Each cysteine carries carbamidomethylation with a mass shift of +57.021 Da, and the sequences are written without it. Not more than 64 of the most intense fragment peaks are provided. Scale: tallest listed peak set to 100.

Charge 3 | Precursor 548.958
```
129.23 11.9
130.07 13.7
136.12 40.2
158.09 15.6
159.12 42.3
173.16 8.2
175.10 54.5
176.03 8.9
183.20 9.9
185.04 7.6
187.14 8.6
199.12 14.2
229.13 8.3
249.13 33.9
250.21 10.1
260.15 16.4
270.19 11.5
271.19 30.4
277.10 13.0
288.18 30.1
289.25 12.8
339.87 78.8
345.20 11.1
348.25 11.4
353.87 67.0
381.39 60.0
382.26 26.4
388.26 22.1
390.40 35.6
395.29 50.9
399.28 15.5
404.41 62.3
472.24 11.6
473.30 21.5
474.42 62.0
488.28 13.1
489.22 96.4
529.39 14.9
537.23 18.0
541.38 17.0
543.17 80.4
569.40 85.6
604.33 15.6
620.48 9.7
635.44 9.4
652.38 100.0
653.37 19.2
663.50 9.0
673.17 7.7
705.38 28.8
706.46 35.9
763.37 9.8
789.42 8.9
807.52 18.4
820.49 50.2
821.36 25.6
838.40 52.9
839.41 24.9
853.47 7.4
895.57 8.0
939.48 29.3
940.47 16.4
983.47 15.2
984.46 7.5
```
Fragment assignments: y1 +R 175.10, y4 +AAA 388.26, y5 +T 489.22, y6 +Y 652.38, y7 +W 838.40, y8 +T 939.48, b2 +RL 270.19, b3 +E 399.28, b5 +IG 569.40, b6 +H 706.46, b6²⁺ 353.87, b7 +T 807.52, b7²⁺ 404.41, y1-NH3 158.09, y2-NH3 229.13, y5-NH3 472.24, b7-H2O 789.42, b7-H2O²⁺ 395.29, b8-H2O²⁺ 488.28, b10-H2O²⁺ 620.48, a5 541.38, prec-H2O³⁺ 543.17, imm. Y 136.12, imm. W 159.12, y6 iso1 653.37, y7 iso1 839.41, y8 iso1 940.47
Peptide: RLEIGHTWYTAAAR
Confidence: confident, 99%
Modified residues: none; Formula: C74H113N23O20; Explained intensity: 57%; Cleavages seen: 9 of 13; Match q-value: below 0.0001; Neutral mass: 1643.852 Da

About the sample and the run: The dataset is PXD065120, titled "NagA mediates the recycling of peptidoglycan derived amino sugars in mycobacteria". Sample: Mycolicibacterium smegmatis. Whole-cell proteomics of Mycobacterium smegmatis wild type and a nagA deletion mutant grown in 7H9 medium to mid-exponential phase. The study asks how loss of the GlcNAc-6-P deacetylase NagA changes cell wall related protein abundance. Sample conditions: material: whole cells; medium: Middlebrook 7H9; time: mid-exponential phase (OD600 0.8); genotype: nagA deletion mutant. Peptides were generated by digestion with trypsin. Instrument used: Orbitrap Fusion. Low-resolution MS/MS; allow 0.5 m/z on fragment masses.